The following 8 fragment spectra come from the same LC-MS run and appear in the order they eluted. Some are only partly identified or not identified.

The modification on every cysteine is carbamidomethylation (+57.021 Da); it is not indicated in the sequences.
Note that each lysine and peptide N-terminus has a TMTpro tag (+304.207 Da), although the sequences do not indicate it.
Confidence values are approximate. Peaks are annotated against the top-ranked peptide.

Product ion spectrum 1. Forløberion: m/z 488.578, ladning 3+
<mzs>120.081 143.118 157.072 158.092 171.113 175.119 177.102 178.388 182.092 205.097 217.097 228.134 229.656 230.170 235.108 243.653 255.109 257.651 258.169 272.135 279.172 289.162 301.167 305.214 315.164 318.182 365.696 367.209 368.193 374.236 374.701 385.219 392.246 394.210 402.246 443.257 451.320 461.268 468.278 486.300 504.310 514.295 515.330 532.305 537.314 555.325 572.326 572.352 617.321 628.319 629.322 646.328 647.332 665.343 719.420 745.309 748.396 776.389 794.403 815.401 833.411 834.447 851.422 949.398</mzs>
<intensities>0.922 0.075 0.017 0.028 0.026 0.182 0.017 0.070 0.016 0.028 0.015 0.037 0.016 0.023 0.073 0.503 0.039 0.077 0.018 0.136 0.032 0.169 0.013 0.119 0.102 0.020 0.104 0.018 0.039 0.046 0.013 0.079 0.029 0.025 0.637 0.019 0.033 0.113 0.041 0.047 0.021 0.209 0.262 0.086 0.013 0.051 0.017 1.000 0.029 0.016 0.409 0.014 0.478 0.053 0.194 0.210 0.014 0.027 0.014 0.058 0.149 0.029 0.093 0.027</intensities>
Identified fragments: y1 +R at 175.119, y2 +N at 289.162, y3 +L at 402.246, y4 +L at 515.330, y4^2 at 258.169, y5 +G at 572.352, y6 +F at 719.420, y7 +D at 834.447, b1 +S at 392.246, b4 +S(ph)AD at 745.309, b6 +FG at 949.398, y1-17 at 158.092, y2-17 at 272.135, y3-17 at 385.219, y5-17 at 555.325, b2-98 at 461.268, b3-98 at 532.305, b4-98 at 647.332, b5-98 at 794.403, b6-98 at 851.422, int(GL-28) at 143.118, int(GL) at 171.113, int(FG-28) at 177.102, int(FG) at 205.097, int(LN) at 228.134, int(FGL) at 318.182, Imm-F at 120.081, cleaved tag at 305.214
Candidate: SS(ph)ADFGLLNR, very likely; or S(ph)SADFGLLNR, long shot
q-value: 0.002 | Protein: Exocyst complex component 3-like 2 (Exoc3l2, D3YUP5) | Residues the ladder does not order: S2-A3

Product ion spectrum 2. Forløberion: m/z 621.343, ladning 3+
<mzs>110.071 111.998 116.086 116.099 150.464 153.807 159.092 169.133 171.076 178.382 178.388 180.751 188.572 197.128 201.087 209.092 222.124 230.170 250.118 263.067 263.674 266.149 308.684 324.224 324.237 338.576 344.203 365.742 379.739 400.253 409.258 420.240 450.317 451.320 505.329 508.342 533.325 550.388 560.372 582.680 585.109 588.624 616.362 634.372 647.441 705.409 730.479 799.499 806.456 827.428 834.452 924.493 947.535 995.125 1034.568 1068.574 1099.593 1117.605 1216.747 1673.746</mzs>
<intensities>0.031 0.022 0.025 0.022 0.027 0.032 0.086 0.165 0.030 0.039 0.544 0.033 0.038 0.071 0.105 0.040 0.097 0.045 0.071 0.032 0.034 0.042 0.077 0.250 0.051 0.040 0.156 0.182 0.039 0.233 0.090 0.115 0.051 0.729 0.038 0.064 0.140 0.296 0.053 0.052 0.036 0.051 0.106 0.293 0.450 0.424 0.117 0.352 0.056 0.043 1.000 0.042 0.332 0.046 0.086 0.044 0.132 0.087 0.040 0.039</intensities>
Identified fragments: y1 +K at 451.320, y2 +V at 550.388, y3 +P at 647.441, y3^2 at 324.224, b1 +D at 420.240, b2 +I at 533.325, b3 +T at 634.372, b4 +A at 705.409, b5 +E at 834.452, b6 +L at 947.535, b7 +S at 1034.568, y4-98 at 730.479, y4-98^2 at 365.742, y5-98^2 at 409.258, b3-18 at 616.362, b8-98 at 1117.605, a2 at 505.329, a5 at 806.456, int(PV-28) at 169.133, int(PV) at 197.128, int(AE) at 201.087
Candidate: DITAELST(ph)PVK, near certain
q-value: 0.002 | Protein: Aftiphilin (Aftph, Q80WT5) | Residues the ladder does not order: none

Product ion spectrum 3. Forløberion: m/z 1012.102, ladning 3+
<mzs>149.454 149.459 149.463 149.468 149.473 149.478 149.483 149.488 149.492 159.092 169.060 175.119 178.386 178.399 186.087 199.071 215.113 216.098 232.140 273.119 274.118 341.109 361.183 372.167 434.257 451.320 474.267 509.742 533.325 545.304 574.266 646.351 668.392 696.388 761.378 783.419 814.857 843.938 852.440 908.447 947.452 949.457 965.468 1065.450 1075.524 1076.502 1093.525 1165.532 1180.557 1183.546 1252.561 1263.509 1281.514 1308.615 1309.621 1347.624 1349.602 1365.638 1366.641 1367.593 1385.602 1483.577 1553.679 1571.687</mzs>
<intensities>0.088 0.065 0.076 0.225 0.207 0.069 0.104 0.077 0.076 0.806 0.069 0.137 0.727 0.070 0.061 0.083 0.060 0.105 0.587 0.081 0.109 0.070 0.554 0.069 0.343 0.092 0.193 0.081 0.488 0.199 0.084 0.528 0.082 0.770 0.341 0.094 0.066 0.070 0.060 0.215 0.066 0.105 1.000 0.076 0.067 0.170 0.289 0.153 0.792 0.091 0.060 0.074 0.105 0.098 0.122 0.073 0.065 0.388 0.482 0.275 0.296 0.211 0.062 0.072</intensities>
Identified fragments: y1 +R at 175.119, y2 +G at 232.140, y3 +E at 361.183, y4 +I at 474.267, y5 +A at 545.304, y6 +T at 646.351, y7 +D at 761.378, y8 +F at 908.447, y9 +G at 965.468, y10 +Q at 1093.525, y11 +S at 1180.557, y12 +Q at 1308.615, y13 +G at 1365.638, b1 +E at 434.257, b2 +V at 533.325, b3 +Y at 696.388, b4 +S at 783.419, b6 +S(ph)D at 1065.450, b8 +SE at 1281.514, b10 +SD at 1483.577, y2-17 at 215.113, y9-18 at 947.452, y10-18 at 1075.524, y10-17 at 1076.502, y13-18 at 1347.624, b5-98 at 852.440, b8-98 at 1183.546, b8-18 at 1263.509, b10-98 at 1385.602, b11-98 at 1571.687, a3 at 668.392, int(GQ) at 186.087, int(QS) at 216.098, int(GQS) at 273.119, int(WGQ) at 372.167, Imm-W at 159.092, y12 isotope at 1309.621, y13 isotope at 1366.641
Candidate: EVYSS(ph)DSESDWGQSQGFDTAIEGR, likely; or EVYS(ph)SDSESDWGQSQGFDTAIEGR, long shot; or EVYSSDS(ph)ESDWGQSQGFDTAIEGR, long shot
Protein: A-kinase anchor protein 9 (Akap9, Q70FJ1)

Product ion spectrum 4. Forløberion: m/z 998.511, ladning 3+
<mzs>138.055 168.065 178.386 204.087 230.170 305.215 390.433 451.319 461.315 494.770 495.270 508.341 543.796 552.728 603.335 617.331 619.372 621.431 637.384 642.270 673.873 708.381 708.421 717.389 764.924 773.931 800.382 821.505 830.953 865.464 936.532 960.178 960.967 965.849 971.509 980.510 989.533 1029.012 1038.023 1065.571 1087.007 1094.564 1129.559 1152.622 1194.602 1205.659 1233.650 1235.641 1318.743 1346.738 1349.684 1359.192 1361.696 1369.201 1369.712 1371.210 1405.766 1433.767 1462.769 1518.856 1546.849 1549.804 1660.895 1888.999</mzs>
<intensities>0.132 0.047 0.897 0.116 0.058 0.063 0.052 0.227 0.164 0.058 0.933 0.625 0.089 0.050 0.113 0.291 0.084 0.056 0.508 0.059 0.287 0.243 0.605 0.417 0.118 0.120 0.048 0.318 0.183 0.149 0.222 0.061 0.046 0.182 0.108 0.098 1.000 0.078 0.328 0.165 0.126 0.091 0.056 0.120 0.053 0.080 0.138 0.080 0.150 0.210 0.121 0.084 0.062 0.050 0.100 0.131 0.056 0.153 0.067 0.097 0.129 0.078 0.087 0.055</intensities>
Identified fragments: y1 +K at 451.319, y2 +G at 508.341, y3 +E at 637.384, y4 +A at 708.421, y5 +L at 821.505, y6 +D at 936.532, y7 +E at 1065.571, b1 +R at 461.315, b7 at 989.533, b7^2 at 495.270, b8^2 +P at 543.796, b9 +F at 1233.650, b9^2 at 617.331, b10 +L at 1346.738, b10^2 at 673.873, b11 +S at 1433.767, b11^2 at 717.389, b12 +L at 1546.849, b12^2 at 773.931, b13 +N at 1660.895, b13^2 at 830.953, b17^2 at 1087.007, y3-18 at 619.372, y9-98 at 1235.641, y10-98 at 1349.684, y11-98 at 1462.769, y12-98 at 1549.804, b11-18^2 at 708.381, b12-18^2 at 764.924, b14-98^2 at 865.464, b16-98^2 at 980.510, b17-98^2 at 1038.023, b18-98^2 at 1094.564, b20-98^2 at 1194.602, a9 at 1205.659, a10 at 1318.743, a11 at 1405.766, a12 at 1518.856, parent-98^3 at 965.849, cleaved tag at 305.215
Candidate: RPAASSDPFLSLNS(ph)TEDLAEGK, very likely; or RPAASSDPFLSLNST(ph)EDLAEGK, long shot
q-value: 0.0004 | Protein: Rho GTPase-activating protein 6 (Arhgap6, O54834) | Residues the ladder does not order: P2-D7, S14-T15

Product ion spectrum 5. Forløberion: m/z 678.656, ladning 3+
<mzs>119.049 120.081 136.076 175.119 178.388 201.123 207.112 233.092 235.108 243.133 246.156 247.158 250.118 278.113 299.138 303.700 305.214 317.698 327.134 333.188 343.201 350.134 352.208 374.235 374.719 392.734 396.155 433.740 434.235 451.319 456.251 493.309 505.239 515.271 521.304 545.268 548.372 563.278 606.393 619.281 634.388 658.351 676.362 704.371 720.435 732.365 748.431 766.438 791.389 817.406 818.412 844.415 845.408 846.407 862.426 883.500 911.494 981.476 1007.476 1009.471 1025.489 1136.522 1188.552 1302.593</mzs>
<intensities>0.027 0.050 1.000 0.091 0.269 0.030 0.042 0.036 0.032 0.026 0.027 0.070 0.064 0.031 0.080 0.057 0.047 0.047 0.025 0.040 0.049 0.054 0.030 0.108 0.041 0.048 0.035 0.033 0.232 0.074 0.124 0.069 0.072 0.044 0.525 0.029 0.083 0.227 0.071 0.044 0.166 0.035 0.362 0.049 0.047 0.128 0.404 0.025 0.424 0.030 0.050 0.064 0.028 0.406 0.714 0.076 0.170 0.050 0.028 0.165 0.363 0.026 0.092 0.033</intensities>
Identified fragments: y1 +R at 175.119, y2 +A at 246.156, y3 +S at 333.188, y4 +T at 434.235, y5 +E at 563.278, y6 +L at 676.362, y7 +D at 791.389, y8 +A at 862.426, y9 +Y at 1025.489, y10 +Y at 1188.552, y11 +N at 1302.593, b2 +S(ph)F at 619.281, b3 +L at 732.365, b4 +N at 846.407, b5 +Y at 1009.471, y5-18 at 545.268, y6-18 at 658.351, y8-18 at 844.415, y9-18 at 1007.476, b2-98 at 521.304, b3-98 at 634.388, b4-98 at 748.431, b5-98 at 911.494, a3 at 704.371, a4 at 818.412, a5 at 981.476, int(YA-28) at 207.112, int(YA) at 235.108, int(LE) at 243.133, int(NY-28) at 250.118, int(NY) at 278.113, int(YY-28) at 299.138, int(YY) at 327.134, int(YAD) at 350.134, Imm-F at 120.081, Imm-Y at 136.076, cleaved tag at 305.214, y8-18 isotope at 845.408
Candidate: S(ph)FLNYYADLETSAR, near certain
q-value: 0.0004 | Protein: Amyloid beta precursor protein binding family B member 2 (Apbb2, Q9DBR4) | Residues the ladder does not order: S1-F2

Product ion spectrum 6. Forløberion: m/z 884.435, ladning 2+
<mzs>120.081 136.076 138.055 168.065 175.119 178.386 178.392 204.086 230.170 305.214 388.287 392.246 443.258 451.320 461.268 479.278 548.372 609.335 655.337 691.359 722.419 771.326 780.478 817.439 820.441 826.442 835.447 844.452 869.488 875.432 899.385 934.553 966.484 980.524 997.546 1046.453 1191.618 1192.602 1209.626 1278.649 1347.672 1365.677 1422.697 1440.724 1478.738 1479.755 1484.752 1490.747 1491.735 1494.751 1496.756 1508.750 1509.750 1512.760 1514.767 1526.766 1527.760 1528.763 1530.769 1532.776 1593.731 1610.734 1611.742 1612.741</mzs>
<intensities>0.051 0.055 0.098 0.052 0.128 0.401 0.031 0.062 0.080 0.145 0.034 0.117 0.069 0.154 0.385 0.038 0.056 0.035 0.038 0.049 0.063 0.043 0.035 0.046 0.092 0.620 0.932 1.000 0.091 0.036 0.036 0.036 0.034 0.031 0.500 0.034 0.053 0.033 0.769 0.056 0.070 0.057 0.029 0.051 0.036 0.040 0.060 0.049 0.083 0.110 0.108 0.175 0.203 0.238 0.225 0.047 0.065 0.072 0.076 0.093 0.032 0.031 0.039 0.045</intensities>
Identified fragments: y1 +R at 175.119, y5 at 609.335, y6 +L at 722.419, y7 +F at 869.488, y8 +Q at 997.546, y10 +PD at 1209.626, b1 +S at 392.246, b4 +S(ph)PD at 771.326, b5 +Q at 899.385, b6 +F at 1046.453, y8-17 at 980.524, y10-18 at 1191.618, y10-17 at 1192.602, y11-98 at 1278.649, b2-98 at 461.268, parent-98^2 at 835.447, parent-18^2 at 875.432, Imm-F at 120.081, cleaved tag at 305.214
Candidate: SS(ph)PDQFLFSSLR, near certain
Protein: Ribosomal protein S6 kinase delta-1 (Rps6kc1, Q8BLK9) | Residues the ladder does not order: P3-D4, F8-L11

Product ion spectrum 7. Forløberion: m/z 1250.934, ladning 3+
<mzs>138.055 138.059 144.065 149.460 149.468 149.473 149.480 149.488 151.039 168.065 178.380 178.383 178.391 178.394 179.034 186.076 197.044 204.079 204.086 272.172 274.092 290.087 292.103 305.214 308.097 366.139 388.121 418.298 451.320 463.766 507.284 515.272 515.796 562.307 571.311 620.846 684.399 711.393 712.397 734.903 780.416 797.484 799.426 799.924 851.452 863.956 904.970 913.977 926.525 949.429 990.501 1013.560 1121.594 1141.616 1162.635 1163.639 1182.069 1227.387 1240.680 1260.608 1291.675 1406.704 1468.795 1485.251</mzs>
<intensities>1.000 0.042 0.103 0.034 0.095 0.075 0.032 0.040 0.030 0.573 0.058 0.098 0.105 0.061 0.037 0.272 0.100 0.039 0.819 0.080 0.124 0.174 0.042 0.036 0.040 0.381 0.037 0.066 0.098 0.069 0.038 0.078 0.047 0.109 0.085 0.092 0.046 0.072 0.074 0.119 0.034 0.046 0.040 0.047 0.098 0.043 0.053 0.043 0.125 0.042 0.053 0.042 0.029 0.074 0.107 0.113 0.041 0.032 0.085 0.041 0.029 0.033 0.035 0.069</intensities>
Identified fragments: y2 +PR at 272.172, y4 +GW at 515.272, y6 +PV at 711.393, y8 +AS(ph) at 949.429, y11 +PTI at 1260.608, b1 +L at 418.298, b3 +EH at 684.399, b4 +L at 797.484, b5 +E at 926.525, b5^2 at 463.766, b6 +S at 1013.560, b6^2 at 507.284, b7 +Q at 1141.616, b7^2 at 571.311, b8 +V at 1240.680, b8^2 at 620.846, b10 +LD at 1468.795, b10^2 at 734.903, b11^2 +E at 799.426, b13^2 +QT at 913.977, y7-98 at 780.416, y8-98 at 851.452, y11-98 at 1162.635, y12-98 at 1291.675, y13-98 at 1406.704, b7-18^2 at 562.307, b13-18^2 at 904.970, cleaved tag at 305.214, b11^2 isotope at 799.924, y11-98 isotope at 1163.639
Candidate: LEHLESQVLDEQTYQEDEPTIAS(ph)PVGWPR, near certain
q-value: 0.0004 | Protein: Transcription factor ETV6 (Etv6, P97360) | Residues the ladder does not order: E2-H3, L9-D10, Q12-T13, Y14-E18, P19-I21, A22-S23, P24-V25, G26-W27, P28-R29

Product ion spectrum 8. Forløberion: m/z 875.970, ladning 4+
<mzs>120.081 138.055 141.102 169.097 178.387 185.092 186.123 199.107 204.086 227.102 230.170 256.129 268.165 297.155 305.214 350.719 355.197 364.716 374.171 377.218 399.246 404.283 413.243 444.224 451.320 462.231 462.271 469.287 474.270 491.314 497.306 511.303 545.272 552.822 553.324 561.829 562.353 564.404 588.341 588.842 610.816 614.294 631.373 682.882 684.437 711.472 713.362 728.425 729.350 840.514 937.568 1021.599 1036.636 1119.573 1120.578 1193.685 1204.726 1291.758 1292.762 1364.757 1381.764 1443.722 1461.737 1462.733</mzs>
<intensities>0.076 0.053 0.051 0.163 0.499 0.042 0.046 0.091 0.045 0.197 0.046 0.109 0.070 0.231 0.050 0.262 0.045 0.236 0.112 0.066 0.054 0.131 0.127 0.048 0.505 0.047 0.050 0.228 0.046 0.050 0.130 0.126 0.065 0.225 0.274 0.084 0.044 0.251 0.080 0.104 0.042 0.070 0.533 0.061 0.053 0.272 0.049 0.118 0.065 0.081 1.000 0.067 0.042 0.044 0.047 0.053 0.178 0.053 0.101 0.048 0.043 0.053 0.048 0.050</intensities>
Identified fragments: y1 +K at 451.320, y2 +L at 564.404, y3 +F at 711.472, y4 +E at 840.514, y5 +P at 937.568, y5^2 at 469.287, y6 +V at 1036.636, y8 +PA at 1204.726, y9 +S at 1291.758, b1 +V at 404.283, b2 +S at 491.314, b3 +A at 562.353, b4 +S(ph) at 729.350, b8 at 1119.573, b4-98 at 631.373, b5-98 at 728.425, b8-98 at 1021.599, b10-98 at 1193.685, b12-98 at 1381.764, b12-18 at 1461.737, int(PA-28) at 141.102, int(PA) at 169.097, int(SP) at 185.092, int(TP) at 199.107, int(PE) at 227.102, int(SPA) at 256.129, int(PAV) at 268.165, int(PAQ) at 297.155, int(VSPA) at 355.197, int(PEF) at 374.171, int(PAQF) at 444.224, int(PAQFT) at 545.272, Imm-F at 120.081, cleaved tag at 305.214, b8 isotope at 1120.578, b12-18 isotope at 1462.733
Candidate: VSAS(ph)PPPVTASTPAQFTSVSPAVPEFLK, near certain
Protein: Myocardin-related transcription factor B (Mrtfb, P59759) | Residues the ladder does not order: P5-V8, T9-V19, P21-A22

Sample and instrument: The sample was obtained from Mus musculus. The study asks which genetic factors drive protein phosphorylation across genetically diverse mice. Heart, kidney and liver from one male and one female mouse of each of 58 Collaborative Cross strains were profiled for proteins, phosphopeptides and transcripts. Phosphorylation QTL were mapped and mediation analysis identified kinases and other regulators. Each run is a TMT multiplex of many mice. Urea lysis, reduction/alkylation, Lys-C/trypsin digestion, TMT16plex (heart, kidney) or TMT11plex (liver) labelling with pooled reference channel, Fe-NTA phosphopeptide enrichment; nanoLC on Orbitrap Eclipse/Lumos, SPS-MS3, FAIMS. The sample: strain: Collaborative Cross strains (mixed in multiplex); material: kidney; treatment: fasted 6 hours; extract: Fe-NTA phosphopeptide enrichment; multiplexed samples: male and female mice of 58 Collaborative Cross strains plus pooled reference. Protease for the digest: trypsin. Ion dissociation was performed by HCD.